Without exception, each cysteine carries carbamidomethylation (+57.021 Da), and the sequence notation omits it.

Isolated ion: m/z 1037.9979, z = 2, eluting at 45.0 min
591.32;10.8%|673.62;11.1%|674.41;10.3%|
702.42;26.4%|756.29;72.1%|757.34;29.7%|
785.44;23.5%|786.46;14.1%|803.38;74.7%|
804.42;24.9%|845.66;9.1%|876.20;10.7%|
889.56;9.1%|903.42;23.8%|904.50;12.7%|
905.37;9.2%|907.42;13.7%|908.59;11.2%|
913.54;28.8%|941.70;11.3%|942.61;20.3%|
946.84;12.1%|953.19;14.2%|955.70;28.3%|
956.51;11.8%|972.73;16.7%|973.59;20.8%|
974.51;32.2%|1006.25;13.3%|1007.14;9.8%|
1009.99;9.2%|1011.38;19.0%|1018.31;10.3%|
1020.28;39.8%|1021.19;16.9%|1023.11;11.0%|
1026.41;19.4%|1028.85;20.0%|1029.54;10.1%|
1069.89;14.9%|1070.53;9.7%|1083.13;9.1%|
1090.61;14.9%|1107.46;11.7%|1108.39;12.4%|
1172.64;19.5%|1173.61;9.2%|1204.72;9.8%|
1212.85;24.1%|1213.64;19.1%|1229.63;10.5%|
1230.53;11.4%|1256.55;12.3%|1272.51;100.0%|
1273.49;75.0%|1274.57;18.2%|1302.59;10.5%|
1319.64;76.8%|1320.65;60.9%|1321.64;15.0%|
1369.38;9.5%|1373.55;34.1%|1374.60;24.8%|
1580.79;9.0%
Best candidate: LKESLMTPGSGAFPYQSDF - probable, 90%
Molecular formula: C94H139N21O30S
Theoretical neutral mass: 2073.9717 Da
Precursor error: +4.6 ppm
Share of listed intensity explained: 55%
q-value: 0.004
Observed mass: 2073.981 Da
Peptide ends: one end was not made by the enzyme
Stretches of unproven order: L1-M6, P8-G11, P14-F19
Peak labels:
591.32;10.8% "none"|673.62;11.1% "none"|674.41;10.3% "none"|
702.42;26.4% "b6"|756.29;72.1% "y6"|757.34;29.7% "y6+i"|
785.44;23.5% "b7-H2O"|786.46;14.1% "none"|803.38;74.7% "b7"|
804.42;24.9% "b7+i"|845.66;9.1% "none"|876.20;10.7% "none"|
889.56;9.1% "none"|903.42;23.8% "y7"|904.50;12.7% "y7+i"|
905.37;9.2% "none"|907.42;13.7% "none"|908.59;11.2% "none"|
913.54;28.8% "none"|941.70;11.3% "none"|942.61;20.3% "none"|
946.84;12.1% "none"|953.19;14.2% "none"|955.70;28.3% "none"|
956.51;11.8% "none"|972.73;16.7% "none"|973.59;20.8% "none"|
974.51;32.2% "y8"|1006.25;13.3% "none"|1007.14;9.8% "none"|
1009.99;9.2% "none"|1011.38;19.0% "none"|1018.31;10.3% "none"|
1020.28;39.8% "none"|1021.19;16.9% "none"|1023.11;11.0% "none"|
1026.41;19.4% "b10-H2O"|1028.85;20.0% "prec-H2O²⁺"|1029.54;10.1% "none"|
1069.89;14.9% "none"|1070.53;9.7% "none"|1083.13;9.1% "none"|
1090.61;14.9% "none"|1107.46;11.7% "none"|1108.39;12.4% "none"|
1172.64;19.5% "b12"|1173.61;9.2% "b12+i"|1204.72;9.8% "none"|
1212.85;24.1% "none"|1213.64;19.1% "none"|1229.63;10.5% "none"|
1230.53;11.4% "none"|1256.55;12.3% "none"|1272.51;100.0% "y12"|
1273.49;75.0% "y12+i"|1274.57;18.2% "none"|1302.59;10.5% "b13-NH3"|
1319.64;76.8% "b13"|1320.65;60.9% "b13+i"|1321.64;15.0% "none"|
1369.38;9.5% "none"|1373.55;34.1% "y13"|1374.60;24.8% "y13+i"|
1580.79;9.0% "none"

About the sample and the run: Recorded for this sample: run type: standard; material: synthetic tryptic peptide pool. Note that the data were acquired on Orbitrap Fusion ETD with CID fragmentation. Fragment masses are of low resolution, good to about 0.5 m/z. Material: synthetic peptides.